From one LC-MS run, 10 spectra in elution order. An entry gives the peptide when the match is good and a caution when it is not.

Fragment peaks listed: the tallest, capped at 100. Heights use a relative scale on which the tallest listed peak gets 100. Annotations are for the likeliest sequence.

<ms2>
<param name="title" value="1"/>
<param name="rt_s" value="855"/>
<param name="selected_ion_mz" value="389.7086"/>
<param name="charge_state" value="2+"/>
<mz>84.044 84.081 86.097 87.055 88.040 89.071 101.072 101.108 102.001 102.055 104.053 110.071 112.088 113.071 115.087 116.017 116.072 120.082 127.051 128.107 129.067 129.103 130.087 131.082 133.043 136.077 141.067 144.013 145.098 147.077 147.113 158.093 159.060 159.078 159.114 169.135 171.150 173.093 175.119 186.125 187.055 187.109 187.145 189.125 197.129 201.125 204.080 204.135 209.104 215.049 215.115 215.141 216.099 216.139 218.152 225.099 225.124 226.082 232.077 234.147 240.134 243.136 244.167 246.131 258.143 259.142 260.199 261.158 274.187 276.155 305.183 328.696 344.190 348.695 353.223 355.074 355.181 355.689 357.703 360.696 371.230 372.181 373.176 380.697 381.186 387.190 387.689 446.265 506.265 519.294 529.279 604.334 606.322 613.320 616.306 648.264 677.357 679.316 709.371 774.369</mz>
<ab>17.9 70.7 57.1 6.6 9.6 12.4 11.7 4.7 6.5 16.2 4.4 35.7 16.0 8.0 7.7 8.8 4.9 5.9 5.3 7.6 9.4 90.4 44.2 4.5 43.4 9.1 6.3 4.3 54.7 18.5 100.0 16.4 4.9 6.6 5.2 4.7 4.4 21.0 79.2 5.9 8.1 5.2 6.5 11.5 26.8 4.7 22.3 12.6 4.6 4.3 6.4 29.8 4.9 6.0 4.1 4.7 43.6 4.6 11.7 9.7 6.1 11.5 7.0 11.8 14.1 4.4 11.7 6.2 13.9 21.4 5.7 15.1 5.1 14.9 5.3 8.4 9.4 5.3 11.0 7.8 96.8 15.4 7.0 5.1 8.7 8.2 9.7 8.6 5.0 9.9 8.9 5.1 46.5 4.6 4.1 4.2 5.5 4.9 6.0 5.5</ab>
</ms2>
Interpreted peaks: 175.119 is y(1), 274.187 is y(2), 519.294 is y(5), 606.322 is y(6), 677.357 is y(7), 173.093 is b(2), 158.093 is y(1)-17, 145.098 is a(2), 380.697 is parent-18^2, 112.088 is imm. R-17
Peptide: TASGSTVR - likely, 75%
Precursor neutral mass: 777.403 Da

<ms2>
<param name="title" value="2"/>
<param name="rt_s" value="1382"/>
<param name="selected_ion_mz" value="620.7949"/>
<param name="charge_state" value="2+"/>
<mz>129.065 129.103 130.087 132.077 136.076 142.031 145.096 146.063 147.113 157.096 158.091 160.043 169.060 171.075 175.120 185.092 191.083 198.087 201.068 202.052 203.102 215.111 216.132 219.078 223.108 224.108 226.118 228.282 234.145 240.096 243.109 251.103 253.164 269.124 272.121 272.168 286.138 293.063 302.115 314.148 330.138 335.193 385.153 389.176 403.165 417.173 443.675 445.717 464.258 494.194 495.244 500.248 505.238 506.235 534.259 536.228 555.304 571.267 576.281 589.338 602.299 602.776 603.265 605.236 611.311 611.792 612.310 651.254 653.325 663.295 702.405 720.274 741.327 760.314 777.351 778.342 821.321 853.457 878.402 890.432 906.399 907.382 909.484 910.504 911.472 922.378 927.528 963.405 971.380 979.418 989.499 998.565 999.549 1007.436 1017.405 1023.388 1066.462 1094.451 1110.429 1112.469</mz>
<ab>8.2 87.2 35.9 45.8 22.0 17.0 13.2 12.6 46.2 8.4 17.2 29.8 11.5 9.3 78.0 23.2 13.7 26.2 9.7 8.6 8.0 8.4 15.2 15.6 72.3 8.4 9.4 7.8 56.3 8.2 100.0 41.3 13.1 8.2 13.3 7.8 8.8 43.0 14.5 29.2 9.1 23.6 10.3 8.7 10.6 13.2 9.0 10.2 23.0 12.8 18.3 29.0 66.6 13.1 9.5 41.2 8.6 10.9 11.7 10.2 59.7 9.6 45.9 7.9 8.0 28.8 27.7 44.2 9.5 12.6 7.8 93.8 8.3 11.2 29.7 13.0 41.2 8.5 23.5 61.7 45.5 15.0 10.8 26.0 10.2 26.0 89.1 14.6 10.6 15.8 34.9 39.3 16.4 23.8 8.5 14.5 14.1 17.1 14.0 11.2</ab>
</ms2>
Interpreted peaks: 147.113 is y(1), 234.145 is y(2), 335.193 is y(3), 741.327 is y(6), 971.380 is y(8), 500.248 is b(4), 777.351 is b(6), 389.176 is b(6)^2, 906.399 is b(7), 1007.436 is b(8), 129.103 is y(1)-18, 130.087 is y(1)-17, 216.132 is y(2)-18, 253.164 is b(2)-17, 760.314 is b(6)-17, 878.402 is a(7), 611.792 is parent-18^2, 136.076 is imm. Y
Peptide: LRDDYNETSK - likely, 80%
Precursor neutral mass: 1239.575 Da

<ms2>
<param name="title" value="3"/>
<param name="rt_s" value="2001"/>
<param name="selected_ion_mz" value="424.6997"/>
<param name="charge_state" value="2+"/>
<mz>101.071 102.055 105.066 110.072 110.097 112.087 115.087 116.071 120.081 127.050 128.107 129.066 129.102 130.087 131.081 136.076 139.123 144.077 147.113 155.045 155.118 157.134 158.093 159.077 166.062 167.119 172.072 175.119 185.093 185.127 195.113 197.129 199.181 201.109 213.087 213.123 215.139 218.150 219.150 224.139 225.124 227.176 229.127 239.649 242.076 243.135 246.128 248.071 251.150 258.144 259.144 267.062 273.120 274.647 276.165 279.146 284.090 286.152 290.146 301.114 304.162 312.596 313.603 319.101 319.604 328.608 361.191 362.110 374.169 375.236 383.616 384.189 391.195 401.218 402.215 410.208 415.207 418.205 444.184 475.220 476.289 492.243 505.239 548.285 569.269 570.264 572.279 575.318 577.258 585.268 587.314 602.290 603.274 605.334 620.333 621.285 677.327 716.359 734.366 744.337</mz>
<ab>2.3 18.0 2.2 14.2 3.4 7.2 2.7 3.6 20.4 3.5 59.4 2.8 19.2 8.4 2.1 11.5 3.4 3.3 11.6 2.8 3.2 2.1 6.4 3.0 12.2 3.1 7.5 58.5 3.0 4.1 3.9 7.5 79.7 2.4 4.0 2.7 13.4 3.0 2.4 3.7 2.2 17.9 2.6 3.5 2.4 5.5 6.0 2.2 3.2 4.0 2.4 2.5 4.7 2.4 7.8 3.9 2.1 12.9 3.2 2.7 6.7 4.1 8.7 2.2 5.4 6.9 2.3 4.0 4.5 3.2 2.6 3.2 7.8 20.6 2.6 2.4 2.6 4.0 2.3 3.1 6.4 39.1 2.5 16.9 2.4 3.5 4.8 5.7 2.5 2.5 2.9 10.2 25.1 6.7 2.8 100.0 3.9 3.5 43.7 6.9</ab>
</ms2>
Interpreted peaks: 175.119 is y(1), 304.162 is y(2), 401.218 is y(3), 548.285 is y(4), 274.647 is y(4)^2, 677.327 is y(5), 172.072 is b(2), 301.114 is b(3), 158.093 is y(1)-17, 286.152 is y(2)-18, 384.189 is y(3)-17, 155.045 is b(2)-17, 284.090 is b(3)-17, 144.077 is a(2), 273.120 is a(3), 102.055 is imm. E, 112.087 is imm. R-17, 120.081 is imm. F
Peptide: NGEFPER - likely, 65%
Precursor neutral mass: 847.385 Da

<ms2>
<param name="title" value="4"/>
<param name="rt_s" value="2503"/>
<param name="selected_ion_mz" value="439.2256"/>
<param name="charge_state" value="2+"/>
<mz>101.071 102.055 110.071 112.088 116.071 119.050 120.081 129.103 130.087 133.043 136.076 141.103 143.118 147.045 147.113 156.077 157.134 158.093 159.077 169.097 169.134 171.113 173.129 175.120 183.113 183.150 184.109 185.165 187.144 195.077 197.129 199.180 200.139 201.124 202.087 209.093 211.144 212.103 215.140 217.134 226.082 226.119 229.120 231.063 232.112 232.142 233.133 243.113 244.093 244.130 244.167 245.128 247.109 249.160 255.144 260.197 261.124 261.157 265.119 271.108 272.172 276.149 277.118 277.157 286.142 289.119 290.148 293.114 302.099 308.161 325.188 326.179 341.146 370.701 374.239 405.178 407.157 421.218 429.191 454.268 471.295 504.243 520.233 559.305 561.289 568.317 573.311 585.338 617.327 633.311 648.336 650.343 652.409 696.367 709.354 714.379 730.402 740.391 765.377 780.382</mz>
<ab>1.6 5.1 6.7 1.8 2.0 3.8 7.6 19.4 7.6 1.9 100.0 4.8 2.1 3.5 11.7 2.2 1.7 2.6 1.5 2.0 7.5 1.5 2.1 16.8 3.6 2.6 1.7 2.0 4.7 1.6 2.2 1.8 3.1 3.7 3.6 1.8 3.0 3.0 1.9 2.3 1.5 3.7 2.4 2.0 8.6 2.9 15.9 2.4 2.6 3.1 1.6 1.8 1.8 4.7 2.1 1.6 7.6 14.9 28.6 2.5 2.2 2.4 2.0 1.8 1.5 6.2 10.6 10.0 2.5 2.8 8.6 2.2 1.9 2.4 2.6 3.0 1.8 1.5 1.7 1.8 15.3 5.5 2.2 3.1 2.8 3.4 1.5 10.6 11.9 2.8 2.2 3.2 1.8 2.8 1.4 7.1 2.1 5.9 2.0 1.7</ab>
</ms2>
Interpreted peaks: 147.113 is y(1), 261.157 is y(2), 374.239 is y(3), 471.295 is y(4), 585.338 is y(5), 714.379 is y(6), 293.114 is b(2), 407.157 is b(3), 129.103 is y(1)-18, 130.087 is y(1)-17, 244.130 is y(2)-17, 454.268 is y(4)-17, 696.367 is y(6)-18, 265.119 is a(2), 183.150 is internal-PL-28, 184.109 is internal-NP-28, 211.144 is internal-PL, 212.103 is internal-NP, 226.082 is internal-EN-18, 244.093 is internal-EN, 325.188 is internal-NPL, 341.146 is internal-ENP, 102.055 is imm. E, 136.076 is imm. Y
Peptide: YENPLNK - probable, 95%
From protein: Malic enzyme (100101182, A0A8R2GBT1)
Precursor neutral mass: 876.437 Da
Stretches of unproven order: none

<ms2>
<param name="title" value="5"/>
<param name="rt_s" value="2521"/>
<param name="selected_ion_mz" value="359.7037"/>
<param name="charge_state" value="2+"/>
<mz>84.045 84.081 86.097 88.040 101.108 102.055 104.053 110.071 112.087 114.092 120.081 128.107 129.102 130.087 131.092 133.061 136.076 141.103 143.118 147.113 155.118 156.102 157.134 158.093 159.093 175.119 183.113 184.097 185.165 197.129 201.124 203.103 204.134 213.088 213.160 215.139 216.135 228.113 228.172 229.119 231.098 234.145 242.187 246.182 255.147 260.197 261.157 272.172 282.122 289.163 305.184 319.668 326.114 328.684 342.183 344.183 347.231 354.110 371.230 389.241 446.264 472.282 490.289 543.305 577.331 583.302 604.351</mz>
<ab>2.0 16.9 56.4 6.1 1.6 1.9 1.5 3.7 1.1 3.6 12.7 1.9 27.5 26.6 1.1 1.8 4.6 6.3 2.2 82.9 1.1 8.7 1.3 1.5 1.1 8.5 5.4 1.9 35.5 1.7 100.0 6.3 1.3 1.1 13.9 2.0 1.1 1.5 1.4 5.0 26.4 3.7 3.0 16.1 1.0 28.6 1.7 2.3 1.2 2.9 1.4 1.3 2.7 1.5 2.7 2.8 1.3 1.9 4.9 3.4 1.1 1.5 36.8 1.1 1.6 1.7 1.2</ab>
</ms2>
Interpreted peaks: -
Peptide: none found
Precursor neutral mass: 717.393 Da

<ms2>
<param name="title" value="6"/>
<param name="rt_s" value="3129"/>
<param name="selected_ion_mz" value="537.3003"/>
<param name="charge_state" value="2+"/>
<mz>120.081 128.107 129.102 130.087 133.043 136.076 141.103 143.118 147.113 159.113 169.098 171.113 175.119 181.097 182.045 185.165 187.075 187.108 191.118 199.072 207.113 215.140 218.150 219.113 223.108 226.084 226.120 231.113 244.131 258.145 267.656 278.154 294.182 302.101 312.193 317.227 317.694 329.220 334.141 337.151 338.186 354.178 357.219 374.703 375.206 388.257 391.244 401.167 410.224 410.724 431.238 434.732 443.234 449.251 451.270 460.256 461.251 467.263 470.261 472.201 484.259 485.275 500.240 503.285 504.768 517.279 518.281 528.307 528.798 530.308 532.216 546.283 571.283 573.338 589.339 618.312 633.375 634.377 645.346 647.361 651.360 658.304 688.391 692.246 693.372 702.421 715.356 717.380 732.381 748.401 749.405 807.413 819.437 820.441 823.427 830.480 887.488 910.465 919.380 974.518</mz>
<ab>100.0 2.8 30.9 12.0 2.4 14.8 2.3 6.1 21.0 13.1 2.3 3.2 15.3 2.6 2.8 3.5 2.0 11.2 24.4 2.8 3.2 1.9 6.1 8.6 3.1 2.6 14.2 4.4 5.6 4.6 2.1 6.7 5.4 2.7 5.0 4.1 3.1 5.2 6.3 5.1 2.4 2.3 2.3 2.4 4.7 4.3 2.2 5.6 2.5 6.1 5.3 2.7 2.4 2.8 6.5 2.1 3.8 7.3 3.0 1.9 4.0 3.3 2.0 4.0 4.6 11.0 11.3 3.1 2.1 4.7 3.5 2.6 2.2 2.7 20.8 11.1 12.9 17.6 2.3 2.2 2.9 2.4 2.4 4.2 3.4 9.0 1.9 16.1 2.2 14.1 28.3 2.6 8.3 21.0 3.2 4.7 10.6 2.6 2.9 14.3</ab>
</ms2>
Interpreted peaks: 147.113 is y(1), 218.150 is y(2), 388.257 is y(4), 503.285 is y(5), 618.312 is y(6), 717.380 is y(7), 887.488 is y(9), 974.518 is y(10), 187.108 is b(2), 244.131 is b(3), 129.102 is y(1)-18, 130.087 is y(1)-17, 485.275 is y(5)-18, 169.098 is b(2)-18, 226.120 is b(3)-18, 159.113 is a(2), 258.145 is internal-SGL, 302.101 is internal-DDA, 401.167 is internal-VDDA
Peptide: VSGLVDDAVAK - probable, 90%
From protein: Succinate-semialdehyde dehydrogenase, mitochondrial (A0A8R1WP59)
Precursor neutral mass: 1072.586 Da
Stretches of unproven order: A8-V9

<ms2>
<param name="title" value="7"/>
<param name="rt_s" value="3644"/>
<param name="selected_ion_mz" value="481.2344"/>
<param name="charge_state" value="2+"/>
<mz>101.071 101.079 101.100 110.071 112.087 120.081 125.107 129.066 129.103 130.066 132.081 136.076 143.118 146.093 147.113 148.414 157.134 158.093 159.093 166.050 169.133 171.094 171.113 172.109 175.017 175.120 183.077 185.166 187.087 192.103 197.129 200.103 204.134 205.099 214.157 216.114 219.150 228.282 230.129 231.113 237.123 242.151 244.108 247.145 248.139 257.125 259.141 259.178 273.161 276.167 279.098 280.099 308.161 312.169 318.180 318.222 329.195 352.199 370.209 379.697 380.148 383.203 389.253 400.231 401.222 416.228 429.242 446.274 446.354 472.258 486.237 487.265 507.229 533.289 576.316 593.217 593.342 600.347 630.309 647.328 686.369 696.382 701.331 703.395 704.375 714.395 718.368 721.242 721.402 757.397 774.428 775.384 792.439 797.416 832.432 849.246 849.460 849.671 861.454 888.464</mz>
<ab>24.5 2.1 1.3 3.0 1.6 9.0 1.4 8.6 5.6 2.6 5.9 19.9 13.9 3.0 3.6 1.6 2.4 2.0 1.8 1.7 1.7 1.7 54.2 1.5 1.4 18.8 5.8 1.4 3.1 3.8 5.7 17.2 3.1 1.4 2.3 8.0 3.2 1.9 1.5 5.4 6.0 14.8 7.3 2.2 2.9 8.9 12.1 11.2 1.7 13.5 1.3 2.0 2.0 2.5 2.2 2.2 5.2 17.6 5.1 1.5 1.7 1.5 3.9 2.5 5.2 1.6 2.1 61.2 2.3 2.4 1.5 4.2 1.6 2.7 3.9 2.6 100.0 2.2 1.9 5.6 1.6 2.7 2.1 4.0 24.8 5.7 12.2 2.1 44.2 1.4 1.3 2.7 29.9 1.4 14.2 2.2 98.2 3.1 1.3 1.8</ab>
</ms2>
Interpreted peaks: 175.120 is y(1), 329.195 is y(3), 533.289 is y(5), 647.328 is y(6), 718.368 is y(7), 244.108 is b(2), 158.093 is y(1)-17, 312.169 is y(3)-17, 630.309 is y(6)-17, 701.331 is y(7)-17, 216.114 is a(2), 112.087 is imm. R-17, 120.081 is imm. F, 159.093 is imm. W
Peptide: GWANGFPGR - likely, 65%
Precursor neutral mass: 960.454 Da
Further peaks fit a co-eluting peptide: LGAQFGITR [z=2] - 171.113 is b(2), 242.151 is b(3), 276.167 is y(2), 370.209 is b(4), 389.253 is y(3), 446.274 is y(4), 593.342 is y(5), 721.402 is y(6), 792.439 is y(7), 849.460 is y(8)

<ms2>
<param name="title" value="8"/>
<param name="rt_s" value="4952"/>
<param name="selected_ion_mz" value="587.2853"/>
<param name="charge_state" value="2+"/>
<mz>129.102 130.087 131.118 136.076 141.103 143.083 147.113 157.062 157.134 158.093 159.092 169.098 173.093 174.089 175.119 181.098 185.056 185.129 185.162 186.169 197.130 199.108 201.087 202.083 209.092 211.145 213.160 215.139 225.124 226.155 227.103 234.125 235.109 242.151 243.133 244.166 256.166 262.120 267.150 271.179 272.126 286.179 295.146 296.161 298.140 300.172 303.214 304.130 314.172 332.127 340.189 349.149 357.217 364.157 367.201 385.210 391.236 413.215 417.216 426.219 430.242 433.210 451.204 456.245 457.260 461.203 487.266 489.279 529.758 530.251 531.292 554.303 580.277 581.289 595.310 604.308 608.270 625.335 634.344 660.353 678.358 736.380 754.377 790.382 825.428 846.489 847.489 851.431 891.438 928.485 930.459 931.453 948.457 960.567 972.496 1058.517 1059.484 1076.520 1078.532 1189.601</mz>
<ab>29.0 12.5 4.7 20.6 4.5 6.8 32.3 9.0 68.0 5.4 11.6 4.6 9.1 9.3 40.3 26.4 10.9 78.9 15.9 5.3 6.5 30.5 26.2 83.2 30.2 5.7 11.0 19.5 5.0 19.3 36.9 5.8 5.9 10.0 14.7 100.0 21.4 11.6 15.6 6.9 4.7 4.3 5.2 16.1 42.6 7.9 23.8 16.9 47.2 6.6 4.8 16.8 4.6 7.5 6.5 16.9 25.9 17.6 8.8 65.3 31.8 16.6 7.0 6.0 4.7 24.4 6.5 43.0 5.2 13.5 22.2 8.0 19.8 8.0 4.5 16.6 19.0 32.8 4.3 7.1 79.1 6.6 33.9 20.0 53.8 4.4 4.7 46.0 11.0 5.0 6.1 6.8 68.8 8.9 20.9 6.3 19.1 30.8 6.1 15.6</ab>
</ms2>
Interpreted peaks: 175.119 is y(1), 430.242 is y(4), 531.292 is y(5), 678.358 is y(6), 825.428 is y(7), 413.215 is y(7)^2, 972.496 is y(8), 202.083 is b(2), 349.149 is b(3), 158.093 is y(1)-17, 660.353 is y(6)-18, 185.056 is b(2)-17, 332.127 is b(3)-17, 174.089 is a(2)
Peptide: SNFFFTPGTR - probable, 90%
Precursor neutral mass: 1172.556 Da
Stretches of unproven order: S1-N2, P7-T9
Further peaks fit a co-eluting peptide: IAELAALQGTWDGEKR [z=3] - 185.129 is b(2), 303.214 is y(2), 314.172 is b(3), 489.279 is y(4), 604.308 is y(5), 790.382 is y(6), 891.438 is y(7), 948.457 is y(8), 1076.520 is y(9), 1189.601 is y(10)

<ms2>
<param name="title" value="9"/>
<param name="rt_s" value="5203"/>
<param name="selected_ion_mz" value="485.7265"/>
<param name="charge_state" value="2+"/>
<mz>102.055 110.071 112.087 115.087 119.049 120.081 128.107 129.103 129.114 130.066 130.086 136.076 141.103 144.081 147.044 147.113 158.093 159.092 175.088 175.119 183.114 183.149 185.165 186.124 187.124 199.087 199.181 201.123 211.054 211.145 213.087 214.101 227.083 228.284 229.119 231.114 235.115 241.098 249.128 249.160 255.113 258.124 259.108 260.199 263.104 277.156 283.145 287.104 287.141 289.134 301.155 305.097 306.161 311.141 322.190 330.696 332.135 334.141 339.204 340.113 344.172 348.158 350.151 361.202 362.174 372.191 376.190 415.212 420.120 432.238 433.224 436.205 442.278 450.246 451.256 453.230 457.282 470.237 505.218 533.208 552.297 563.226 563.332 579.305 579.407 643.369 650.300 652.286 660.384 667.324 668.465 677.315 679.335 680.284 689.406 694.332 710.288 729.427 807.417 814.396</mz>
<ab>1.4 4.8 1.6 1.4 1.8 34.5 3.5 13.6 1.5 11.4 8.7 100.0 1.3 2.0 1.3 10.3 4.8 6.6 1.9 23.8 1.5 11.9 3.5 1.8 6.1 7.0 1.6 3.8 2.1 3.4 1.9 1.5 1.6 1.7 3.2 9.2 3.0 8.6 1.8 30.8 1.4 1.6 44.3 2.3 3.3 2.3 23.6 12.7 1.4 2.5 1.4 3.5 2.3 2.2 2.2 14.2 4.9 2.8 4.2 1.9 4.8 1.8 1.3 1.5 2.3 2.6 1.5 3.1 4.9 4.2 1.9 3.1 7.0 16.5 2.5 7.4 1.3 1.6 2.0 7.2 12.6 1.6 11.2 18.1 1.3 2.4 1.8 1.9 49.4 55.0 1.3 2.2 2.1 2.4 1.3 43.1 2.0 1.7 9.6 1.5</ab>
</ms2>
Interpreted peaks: -
Peptide: unassigned
Precursor neutral mass: 969.438 Da

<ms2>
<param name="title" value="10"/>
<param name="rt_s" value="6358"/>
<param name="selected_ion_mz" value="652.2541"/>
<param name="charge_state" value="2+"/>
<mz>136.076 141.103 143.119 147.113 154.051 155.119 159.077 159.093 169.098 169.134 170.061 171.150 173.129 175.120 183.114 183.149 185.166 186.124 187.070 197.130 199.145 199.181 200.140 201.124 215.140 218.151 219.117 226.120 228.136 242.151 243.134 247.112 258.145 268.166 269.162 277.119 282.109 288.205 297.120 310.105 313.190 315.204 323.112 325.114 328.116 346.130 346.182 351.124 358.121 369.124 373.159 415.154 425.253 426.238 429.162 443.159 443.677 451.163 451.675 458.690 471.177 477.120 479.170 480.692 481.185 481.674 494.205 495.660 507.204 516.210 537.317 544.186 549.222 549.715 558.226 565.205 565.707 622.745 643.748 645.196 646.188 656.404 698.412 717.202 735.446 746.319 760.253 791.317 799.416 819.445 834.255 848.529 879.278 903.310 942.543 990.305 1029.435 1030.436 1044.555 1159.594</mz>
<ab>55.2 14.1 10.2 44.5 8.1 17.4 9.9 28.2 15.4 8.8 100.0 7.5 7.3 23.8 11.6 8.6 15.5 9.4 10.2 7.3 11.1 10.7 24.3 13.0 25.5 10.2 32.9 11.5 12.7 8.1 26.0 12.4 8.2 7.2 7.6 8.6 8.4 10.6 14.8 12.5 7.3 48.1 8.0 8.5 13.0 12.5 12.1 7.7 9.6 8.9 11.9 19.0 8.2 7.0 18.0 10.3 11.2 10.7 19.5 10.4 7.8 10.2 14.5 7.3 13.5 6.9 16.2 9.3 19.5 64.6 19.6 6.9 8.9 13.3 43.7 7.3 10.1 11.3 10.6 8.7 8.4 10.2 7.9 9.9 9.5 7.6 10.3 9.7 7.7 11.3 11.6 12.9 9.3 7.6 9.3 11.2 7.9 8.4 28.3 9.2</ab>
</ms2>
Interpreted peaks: -
Peptide: no peptide assigned
Precursor neutral mass: 1302.494 Da

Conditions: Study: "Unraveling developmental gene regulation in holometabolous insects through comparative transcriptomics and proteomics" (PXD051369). Organism of origin: Bombyx mori. Experimental condition: material: whole animal; time: pupa, day 3 post-pupation; stage: pupa. Proteolytic enzyme: trypsin. The mass spectrometer used was Orbitrap Exploris 480, with HCD as the fragmentation method.